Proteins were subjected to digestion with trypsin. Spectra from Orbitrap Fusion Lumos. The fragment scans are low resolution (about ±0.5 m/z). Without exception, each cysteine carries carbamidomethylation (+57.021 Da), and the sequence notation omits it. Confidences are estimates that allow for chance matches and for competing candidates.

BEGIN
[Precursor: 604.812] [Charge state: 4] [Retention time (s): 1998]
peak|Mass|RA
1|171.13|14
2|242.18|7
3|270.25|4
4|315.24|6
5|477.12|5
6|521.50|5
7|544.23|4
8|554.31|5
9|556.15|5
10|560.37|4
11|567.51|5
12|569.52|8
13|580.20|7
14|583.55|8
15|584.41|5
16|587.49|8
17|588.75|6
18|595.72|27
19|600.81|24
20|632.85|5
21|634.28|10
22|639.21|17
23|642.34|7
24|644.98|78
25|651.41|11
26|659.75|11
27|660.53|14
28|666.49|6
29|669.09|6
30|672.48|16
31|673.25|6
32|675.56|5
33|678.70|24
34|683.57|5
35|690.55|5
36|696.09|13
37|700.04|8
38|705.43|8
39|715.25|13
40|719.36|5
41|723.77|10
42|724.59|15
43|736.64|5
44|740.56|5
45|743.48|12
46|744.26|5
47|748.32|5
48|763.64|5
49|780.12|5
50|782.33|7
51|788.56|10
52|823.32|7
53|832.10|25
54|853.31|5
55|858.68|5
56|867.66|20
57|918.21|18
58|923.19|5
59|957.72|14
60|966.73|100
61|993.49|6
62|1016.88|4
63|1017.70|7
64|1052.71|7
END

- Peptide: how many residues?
  It has 24 residues.

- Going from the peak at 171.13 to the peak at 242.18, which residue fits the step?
  Gap 71.05: alanine (A), residue mass 71.04.

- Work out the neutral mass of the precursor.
  That works out to 2415.219 Da: (m/z − 1.00728) × 4.

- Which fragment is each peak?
  966.73 -> y18++ | 644.98 -> y18+++ | 595.72 -> y11++ | 832.10 -> y15++ | 678.70 -> y19+++ | 867.66 -> y16++ | 918.21 -> y17++ | 171.13 -> b2 | 957.72 -> y18-H2O++ | 659.75 -> y12++ | 723.77 -> y13++ | 788.56 -> y14++ | 1052.71 -> y20++ | 242.18 -> b3 | 683.57 -> b8

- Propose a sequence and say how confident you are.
  AVAAATPTASEQQSSNGPVKKSMR, firm, 99%